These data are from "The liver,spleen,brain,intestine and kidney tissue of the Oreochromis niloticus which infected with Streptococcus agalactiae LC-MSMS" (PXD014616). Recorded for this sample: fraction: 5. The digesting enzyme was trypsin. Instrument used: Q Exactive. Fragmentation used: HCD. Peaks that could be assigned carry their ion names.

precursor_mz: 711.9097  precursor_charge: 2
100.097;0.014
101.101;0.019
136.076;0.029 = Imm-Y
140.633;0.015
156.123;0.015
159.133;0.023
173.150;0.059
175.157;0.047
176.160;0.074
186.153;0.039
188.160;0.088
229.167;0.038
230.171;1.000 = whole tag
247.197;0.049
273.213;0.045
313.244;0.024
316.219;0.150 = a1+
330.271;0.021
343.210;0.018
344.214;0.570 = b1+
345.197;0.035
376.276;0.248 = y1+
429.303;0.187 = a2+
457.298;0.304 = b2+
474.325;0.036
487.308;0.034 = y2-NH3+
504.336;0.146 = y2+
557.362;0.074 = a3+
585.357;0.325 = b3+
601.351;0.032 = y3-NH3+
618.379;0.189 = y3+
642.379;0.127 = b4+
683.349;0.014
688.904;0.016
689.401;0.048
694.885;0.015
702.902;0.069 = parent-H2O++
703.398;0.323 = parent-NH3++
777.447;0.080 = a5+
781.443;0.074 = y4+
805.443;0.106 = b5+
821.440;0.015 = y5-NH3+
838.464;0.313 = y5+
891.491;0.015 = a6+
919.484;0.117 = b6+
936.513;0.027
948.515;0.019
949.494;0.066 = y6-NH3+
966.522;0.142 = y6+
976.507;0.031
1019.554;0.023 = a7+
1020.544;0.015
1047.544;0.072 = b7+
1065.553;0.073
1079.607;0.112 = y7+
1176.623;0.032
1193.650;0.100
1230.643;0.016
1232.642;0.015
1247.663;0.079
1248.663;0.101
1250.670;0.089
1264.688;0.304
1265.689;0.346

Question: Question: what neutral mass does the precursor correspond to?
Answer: First m/z − 1.00728, then × 2: 1421.805 Da.

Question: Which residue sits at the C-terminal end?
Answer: Lysine, symbol K.

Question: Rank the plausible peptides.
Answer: [+229.1629]-NLQGYNQK[+229.1629], 99%

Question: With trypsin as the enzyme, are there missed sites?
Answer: None present.

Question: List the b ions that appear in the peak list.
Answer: b1, b2, b3, b4, b5, b6 and b7.

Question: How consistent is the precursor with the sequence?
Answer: The error is +1.1 ppm, given a calculated m/z of 711.9089.

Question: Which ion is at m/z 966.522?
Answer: At m/z 966.522 the ion is y6+, which denotes the last 6 residues (QGYNQK), charge 1+.